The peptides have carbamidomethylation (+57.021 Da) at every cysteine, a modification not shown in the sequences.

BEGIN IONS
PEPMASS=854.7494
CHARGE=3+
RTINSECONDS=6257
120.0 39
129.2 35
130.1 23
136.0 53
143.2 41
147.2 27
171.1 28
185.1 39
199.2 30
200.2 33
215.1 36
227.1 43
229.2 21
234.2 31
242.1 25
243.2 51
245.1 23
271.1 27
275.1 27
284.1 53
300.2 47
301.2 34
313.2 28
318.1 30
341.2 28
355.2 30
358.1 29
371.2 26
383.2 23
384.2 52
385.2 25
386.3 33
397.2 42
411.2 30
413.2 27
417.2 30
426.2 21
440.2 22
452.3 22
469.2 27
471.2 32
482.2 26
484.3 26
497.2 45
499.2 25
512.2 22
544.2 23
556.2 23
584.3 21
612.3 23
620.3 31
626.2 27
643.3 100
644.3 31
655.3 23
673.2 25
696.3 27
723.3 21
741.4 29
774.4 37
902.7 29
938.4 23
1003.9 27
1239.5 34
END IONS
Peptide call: GLIEE[+14.0157]MASAYEDPKEVIEFYSK
How sure: 75%
Next best: GLIE[+14.0157]EMASAYEDPKEVIEFYSK (10%)
Positional isomers that this scan does not fully resolve.
Observed mass: 2561.226 Da
Fragment annotation under the best match:
147.2,y1+
234.2,y2+
397.2,y3+
199.2,y3++
544.2,y4+
673.2,y5+
1239.5,y10+
452.3,y11+++
902.7,y15++
938.4,y16++
626.2,y16+++
1003.9,y17++
171.1,b2+
284.1,b3+
413.2,b4+
556.2,b5+
129.2,y1-H2O+
655.3,y5-H2O+
143.2,a2+
120.0,imm F
136.0,imm Y

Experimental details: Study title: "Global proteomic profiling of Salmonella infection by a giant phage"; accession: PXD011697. The sample is from Salmonella phage SPN3US. Recorded for this sample: material: cells; medium: M9CA medium with glucose. Digested with trypsin. The peptides were measured on Orbitrap Fusion Lumos. Expect fragment mass errors of up to 0.5 m/z.